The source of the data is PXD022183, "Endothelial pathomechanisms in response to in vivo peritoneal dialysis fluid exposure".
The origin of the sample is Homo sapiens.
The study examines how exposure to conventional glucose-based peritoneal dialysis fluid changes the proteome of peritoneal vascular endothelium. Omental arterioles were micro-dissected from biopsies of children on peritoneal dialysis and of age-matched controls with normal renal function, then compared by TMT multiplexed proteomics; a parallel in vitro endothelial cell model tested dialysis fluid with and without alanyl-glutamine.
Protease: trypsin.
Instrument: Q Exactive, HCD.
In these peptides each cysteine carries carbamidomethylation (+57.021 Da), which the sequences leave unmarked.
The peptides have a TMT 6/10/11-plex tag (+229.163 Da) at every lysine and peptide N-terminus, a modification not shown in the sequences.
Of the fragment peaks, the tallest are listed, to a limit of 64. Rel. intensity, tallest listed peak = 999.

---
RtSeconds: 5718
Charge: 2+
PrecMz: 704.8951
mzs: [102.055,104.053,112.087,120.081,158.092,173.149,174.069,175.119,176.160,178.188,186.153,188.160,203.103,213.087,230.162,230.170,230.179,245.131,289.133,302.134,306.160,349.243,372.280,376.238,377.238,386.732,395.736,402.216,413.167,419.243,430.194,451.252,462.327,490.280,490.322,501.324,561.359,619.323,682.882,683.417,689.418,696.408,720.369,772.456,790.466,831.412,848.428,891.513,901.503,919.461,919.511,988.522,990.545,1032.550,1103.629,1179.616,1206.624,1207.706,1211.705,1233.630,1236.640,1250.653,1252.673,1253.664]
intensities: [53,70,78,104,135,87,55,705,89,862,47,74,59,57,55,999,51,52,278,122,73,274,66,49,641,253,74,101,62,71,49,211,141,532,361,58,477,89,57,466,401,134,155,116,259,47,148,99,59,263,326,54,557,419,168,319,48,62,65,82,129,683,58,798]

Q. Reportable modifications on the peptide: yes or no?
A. No modification to report.

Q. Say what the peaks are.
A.
| m/z | ion |
|---|---|
| 175.119 | y1 +R |
| 306.160 | y2 +M |
| 419.243 | y3 +L |
| 490.280 | y4 +A |
| 619.323 | y5 +E |
| 720.369 | y6 +T |
| 848.428 | y7 +Q |
| 919.461 | y8 +A |
| 1032.550 | y9 +L |
| 377.238 | b1 +F |
| 490.322 | b2 +L |
| 561.359 | b3 +A |
| 689.418 | b4 +Q |
| 790.466 | b5 +T |
| 919.511 | b6 +E |
| 990.545 | b7 +A |
| 1103.629 | b8 +L |
| 158.092 | y1-NH3 |
| 289.133 | y2-NH3 |
| 402.216 | y3-NH3 |
| 772.456 | b5-H2O |
| 901.503 | b6-H2O |
| 349.243 | a1 |
| 462.327 | a2 |
| 891.513 | a6 |
| 245.131 | int(LM) |
| 302.134 | int(TEA) |
| 430.194 | int(AQTE) |
| 102.055 | imm(E) |
| 104.053 | imm(M) |
| 112.087 | imm(R-NH3) |
| 120.081 | imm(F) |
| 230.170 | cleaved tag |

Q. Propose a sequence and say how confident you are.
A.
  FLAQTEALMR - 99%